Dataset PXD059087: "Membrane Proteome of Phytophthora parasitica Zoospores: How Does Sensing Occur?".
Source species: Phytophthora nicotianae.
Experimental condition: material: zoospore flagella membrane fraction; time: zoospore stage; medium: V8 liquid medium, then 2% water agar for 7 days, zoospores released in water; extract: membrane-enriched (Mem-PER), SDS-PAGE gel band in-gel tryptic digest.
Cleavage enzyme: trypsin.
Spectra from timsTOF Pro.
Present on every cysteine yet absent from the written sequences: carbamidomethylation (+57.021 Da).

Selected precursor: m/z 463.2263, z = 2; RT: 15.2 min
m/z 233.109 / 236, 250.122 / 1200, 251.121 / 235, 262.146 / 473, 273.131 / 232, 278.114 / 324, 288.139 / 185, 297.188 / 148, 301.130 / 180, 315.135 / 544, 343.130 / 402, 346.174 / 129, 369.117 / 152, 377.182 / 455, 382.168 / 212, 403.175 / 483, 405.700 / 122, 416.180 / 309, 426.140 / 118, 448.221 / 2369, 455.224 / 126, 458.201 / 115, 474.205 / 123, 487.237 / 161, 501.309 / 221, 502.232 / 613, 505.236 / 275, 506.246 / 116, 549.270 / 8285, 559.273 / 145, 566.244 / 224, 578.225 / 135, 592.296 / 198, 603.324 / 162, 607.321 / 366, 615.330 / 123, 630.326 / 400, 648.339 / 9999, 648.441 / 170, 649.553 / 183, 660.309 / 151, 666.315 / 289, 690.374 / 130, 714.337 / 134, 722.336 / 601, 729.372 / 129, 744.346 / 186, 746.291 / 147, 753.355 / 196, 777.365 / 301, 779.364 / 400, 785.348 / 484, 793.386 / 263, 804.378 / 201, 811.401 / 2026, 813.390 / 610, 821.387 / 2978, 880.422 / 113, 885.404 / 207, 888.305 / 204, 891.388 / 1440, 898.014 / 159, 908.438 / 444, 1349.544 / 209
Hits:
* NYVTWDK (confidence 0.90)
Modifications: none; Elemental formula: C43H60N10O13; Error: +4.2 ppm; Cleavages seen: 4 of 6; Neutral mass: 924.438 Da
Labelled peaks: [(648.34, "y5"), (549.27, "y4"), (448.22, "y3"), (811.40, "y6"), (250.12, "a2"), (502.23, "int. VTWD"), (377.18, "b3"), (630.33, "y5-18"), (278.11, "b2"), (793.39, "y6-18")]